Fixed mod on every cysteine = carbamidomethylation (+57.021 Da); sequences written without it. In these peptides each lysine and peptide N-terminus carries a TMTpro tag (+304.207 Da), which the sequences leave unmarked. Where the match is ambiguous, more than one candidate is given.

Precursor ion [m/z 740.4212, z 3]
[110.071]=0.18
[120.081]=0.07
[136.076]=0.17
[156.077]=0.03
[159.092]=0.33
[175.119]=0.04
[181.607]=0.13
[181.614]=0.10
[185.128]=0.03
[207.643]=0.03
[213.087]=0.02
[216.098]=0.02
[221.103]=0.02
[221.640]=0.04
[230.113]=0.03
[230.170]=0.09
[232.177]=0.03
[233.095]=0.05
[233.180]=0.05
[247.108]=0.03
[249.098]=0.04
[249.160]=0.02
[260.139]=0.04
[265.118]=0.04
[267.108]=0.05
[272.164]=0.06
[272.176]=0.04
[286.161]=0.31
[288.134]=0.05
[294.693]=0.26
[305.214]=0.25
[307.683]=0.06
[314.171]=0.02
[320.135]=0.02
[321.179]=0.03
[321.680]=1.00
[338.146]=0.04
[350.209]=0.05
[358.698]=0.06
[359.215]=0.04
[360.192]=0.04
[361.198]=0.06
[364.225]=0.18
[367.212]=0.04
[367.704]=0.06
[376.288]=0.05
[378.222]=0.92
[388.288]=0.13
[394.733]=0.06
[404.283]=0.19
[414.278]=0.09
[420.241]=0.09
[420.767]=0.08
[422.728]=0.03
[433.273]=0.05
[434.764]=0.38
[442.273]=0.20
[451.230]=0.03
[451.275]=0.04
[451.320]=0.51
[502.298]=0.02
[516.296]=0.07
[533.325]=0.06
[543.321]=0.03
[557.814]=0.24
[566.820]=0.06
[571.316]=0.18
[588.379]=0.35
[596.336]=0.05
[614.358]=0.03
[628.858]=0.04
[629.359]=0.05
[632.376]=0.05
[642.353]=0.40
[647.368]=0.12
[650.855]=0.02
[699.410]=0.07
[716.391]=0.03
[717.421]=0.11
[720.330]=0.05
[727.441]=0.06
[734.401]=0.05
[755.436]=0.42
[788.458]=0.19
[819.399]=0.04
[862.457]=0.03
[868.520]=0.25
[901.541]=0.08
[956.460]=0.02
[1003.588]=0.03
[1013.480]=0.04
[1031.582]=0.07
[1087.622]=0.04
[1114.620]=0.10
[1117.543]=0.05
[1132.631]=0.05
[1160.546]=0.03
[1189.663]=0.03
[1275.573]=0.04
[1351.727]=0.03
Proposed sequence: HEALLYTWLAEHK (0.99)
Theoretical neutral mass: 2218.2396 Da
Mass error: +1.0 ppm
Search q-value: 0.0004
Taxon: Homo sapiens
Annotated peaks:
y1: 451.320
y2: 588.379
y2^2: 294.693
y3: 717.421
y3^2: 359.215
y4: 788.458
y4^2: 394.733
y5: 901.541
y5^2: 451.275
y6: 1087.622
y8: 1351.727
b1: 442.273
b1^2: 221.640
b2: 571.316
b2^2: 286.161
b3: 642.353
b3^2: 321.680
b4: 755.436
b4^2: 378.222
b5: 868.520
b5^2: 434.764
b6: 1031.582
b6^2: 516.296
b7: 1132.631
b7^2: 566.820
y3-18: 699.410
y3-18^2: 350.209
b7-18: 1114.620
b7-18^2: 557.814
b8-18^2: 650.855
a1: 414.278
a2: 543.321
a3: 614.358
a4: 727.441
a6: 1003.588
AL internal: 185.128
YT-18 internal: 247.108
EH-18 internal: 249.098
TW-28 internal: 260.139
YT internal: 265.118
EH internal: 267.108
TW internal: 288.134
EAL internal: 314.171
AEH-18 internal: 320.135
AEH internal: 338.146
LAEH internal: 451.230
imm(H): 110.071
imm(Y): 136.076
imm(W): 159.092
cleaved tag: 305.214

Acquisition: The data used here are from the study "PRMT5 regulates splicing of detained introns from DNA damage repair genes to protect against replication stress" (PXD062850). The analysed material came from Homo sapiens. Conditions of this sample: material: Merkel cell carcinoma cells. Proteolytic enzyme: trypsin. Fragment spectra were generated by HCD and measured on Orbitrap Eclipse.